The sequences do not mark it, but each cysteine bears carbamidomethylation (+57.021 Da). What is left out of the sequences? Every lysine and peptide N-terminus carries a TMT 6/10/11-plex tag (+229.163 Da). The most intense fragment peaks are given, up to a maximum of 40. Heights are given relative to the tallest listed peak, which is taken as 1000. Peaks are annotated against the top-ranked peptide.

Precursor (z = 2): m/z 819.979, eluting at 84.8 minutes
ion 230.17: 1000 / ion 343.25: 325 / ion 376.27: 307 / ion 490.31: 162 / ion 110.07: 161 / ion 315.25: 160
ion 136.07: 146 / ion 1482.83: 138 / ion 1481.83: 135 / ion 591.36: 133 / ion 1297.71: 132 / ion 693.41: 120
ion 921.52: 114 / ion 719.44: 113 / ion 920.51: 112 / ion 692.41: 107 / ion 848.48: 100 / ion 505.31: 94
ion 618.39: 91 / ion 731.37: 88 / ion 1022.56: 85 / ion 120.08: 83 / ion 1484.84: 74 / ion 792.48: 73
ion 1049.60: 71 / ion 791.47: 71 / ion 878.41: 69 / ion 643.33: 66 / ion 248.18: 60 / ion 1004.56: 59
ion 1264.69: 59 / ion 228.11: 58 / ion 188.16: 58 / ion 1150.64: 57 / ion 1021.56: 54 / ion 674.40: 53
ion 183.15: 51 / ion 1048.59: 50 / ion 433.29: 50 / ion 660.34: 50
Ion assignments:
y1+	376.27
y2+	505.31
y3+	618.39
y4+	719.44
y5+	848.48
y7+	1048.59
b1+	343.25
b2+	490.31
b3+	591.36
b4+	692.41
b5+	791.47
b6+	920.51
b7+	1021.56
b4-H2O+	674.40
a1+	315.25
immonium F	120.08
intact tag	230.17
b6+ isotope	921.52
Peptide candidates:
1. LFTTVETLEK: 0.99
Modified residues: only the fixed ones
Elemental formula: C70[13C]8H129N13[15N]2O22
Theoretical neutral mass: 1637.9646 Da
Cleavages seen: 9 of 9
Protein: Ubiquitin carboxyl-terminal hydrolase 11 (Usp11, Q99K46)
Location: 746-755

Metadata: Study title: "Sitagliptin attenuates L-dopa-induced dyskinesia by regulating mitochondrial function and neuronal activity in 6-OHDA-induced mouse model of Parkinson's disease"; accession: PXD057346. Sample source (organism): Mus musculus. Conditions of this sample: run type: fraction series; material: striatum; mixed conditions: vehicle + L-dopa and sitagliptin + L-dopa; fraction: fraction 09. Enzyme: trypsin. Acquisition: HCD on Orbitrap Exploris 240.